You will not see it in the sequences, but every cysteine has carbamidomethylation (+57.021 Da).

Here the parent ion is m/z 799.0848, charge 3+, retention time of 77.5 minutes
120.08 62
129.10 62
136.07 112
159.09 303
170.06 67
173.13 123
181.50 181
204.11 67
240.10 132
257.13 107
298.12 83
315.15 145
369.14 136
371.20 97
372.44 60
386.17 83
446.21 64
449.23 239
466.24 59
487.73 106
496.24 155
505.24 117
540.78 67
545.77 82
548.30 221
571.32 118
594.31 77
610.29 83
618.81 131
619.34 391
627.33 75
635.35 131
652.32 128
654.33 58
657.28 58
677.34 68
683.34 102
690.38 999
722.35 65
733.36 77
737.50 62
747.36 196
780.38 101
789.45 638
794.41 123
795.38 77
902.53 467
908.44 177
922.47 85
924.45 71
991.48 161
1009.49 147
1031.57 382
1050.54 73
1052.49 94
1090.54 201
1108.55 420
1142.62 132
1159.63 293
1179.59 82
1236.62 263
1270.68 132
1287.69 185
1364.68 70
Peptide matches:
1) WQSLHQQTVQQELVAAVNSTK [0.99]
Modifications: none
Chemical formula: C104H167N31O34
Monoisotopic mass: 2394.2292 Da
Share of listed intensity explained: 74%
Protein's organism: Toxoplasma gondii
Stretches of unproven order: W1-Q2, S3-H5, N18-K21
Peak annotations: y4 (449.23); y5 (548.30); y6 (619.34); y7 (690.38); y8 (789.45); y9 (902.53); y10 (1031.57); y11 (1159.63); y12 (1287.69); b2 (315.15); b5 (652.32); b6 (780.38); b7 (908.44); b8 (1009.49); b8++ (505.24); b9 (1108.55); b10 (1236.62); b10++ (618.81); b11 (1364.68); b12++ (747.36); y1-H2O (129.10); y11-NH3 (1142.62); y11-H2O++ (571.32); y12-H2O++ (635.35); b2-NH3 (298.12); b7-NH3++ (446.21); b8-H2O (991.48); b8-H2O++ (496.24); b9-H2O (1090.54); b9-H2O++ (545.77); b10-NH3++ (610.29); int. QQ (257.13); int. QQE (386.17); int. QSLH (466.24); imm(W) (159.09)

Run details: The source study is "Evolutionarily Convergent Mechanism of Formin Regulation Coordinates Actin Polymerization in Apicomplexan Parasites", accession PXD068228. The origin of the sample is Toxoplasma gondii ME49. Conditions of this sample: strain: ME49; extract: in-gel tryptic digest. Proteolysis: trypsin. Spectra from Orbitrap Eclipse.